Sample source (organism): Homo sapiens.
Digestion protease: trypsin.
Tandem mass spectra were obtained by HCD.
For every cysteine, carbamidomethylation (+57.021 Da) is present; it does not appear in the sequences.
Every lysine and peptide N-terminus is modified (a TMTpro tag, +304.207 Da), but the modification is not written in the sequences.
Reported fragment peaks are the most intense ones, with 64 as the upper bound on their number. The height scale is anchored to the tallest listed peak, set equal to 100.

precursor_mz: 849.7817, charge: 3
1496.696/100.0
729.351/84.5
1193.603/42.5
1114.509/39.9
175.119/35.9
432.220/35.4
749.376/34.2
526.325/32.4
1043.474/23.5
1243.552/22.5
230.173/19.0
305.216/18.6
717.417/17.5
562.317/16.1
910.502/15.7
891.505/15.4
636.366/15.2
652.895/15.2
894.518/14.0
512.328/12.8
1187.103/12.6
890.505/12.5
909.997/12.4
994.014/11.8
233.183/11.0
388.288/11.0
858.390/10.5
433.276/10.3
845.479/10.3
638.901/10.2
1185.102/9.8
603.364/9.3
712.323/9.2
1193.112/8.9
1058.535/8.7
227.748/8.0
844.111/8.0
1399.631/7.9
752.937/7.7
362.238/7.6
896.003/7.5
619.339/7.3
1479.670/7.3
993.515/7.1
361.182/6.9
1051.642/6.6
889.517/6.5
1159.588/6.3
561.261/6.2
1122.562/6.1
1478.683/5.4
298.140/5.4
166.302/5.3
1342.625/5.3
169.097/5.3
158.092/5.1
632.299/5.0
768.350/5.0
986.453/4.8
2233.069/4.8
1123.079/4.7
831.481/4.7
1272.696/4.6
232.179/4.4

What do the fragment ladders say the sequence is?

In neutral form, the 3+ precursor at m/z 849.7817 has a mass of 2546.323 Da.

y series, read from the C-terminus, starting from water plus a proton (19.018):
y1 175.119: +156.101 = R
y? 361.182: +186.063 = a gap that may be W, or A + D, or E + G (this step gives no order)
y? 432.220: +71.038 = A
y? 561.261: +129.041 = E
y? 632.299: +71.038 = A
y? 729.351: +97.052 = P
y? 858.390: +129.039 = E
y? 986.453: +128.063 = Q
y? 1043.474: +57.021 = G
y? 1114.509: +71.035 = A
y? 1243.552: +129.043 = E
y? 1342.625: +99.073 = V
y? 1399.631: +57.006 = G
y? 1496.696: +97.065 = P
Spacing between the final y ion and MH+: 1050.63 = a gap that this step does not resolve

b series read N-terminus first; origin at a proton (1.007):
b1 362.238: +361.231 = G with the terminal +304.21
b2 433.276: +71.038 = A
b3 562.317: +129.041 = E
b4 619.339: +57.022 = G
b5 1051.642: +432.303 = K(+304.21)

What the steps support is GAEGKPGVEAGQEPAEA[186.063]R; they leave the rest open.

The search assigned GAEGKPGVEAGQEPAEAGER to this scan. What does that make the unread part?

186.063 = GE (calculated 186.064)
Whole peptide: calculated 2546.322 Da, measured 2546.323.

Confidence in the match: 0.99
Marked peaks:
1496.696  y(15)
729.351  y(7)
1114.509  y(11)
175.119  y(1)
432.220  y(4)
526.325  b(5)^2
1043.474  y(10)
1243.552  y(12)
305.216  whole tag
717.417  b(9)^2
562.317  b(3)
910.502  b(13)^2 iso1
652.895  b(8)^2
1187.103  b(19)^2
909.997  b(13)^2
994.014  y(17)^2 iso1
858.390  y(8)
433.276  b(2)
845.479  b(12)^2
603.364  b(7)^2
712.323  y(7)-NH3
844.111  precursor-NH3^3
1399.631  y(14)
752.937  b(10)^2
362.238  b(1)
619.339  b(4)
1479.670  y(15)-NH3
993.515  y(17)^2
361.182  y(3)
1051.642  b(5)
561.261  y(5)
1478.683  y(15)-H2O
298.140  internal-EPA
1342.625  y(13)
169.097  internal-PA
158.092  y(1)-NH3
632.299  y(6)
986.453  y(9)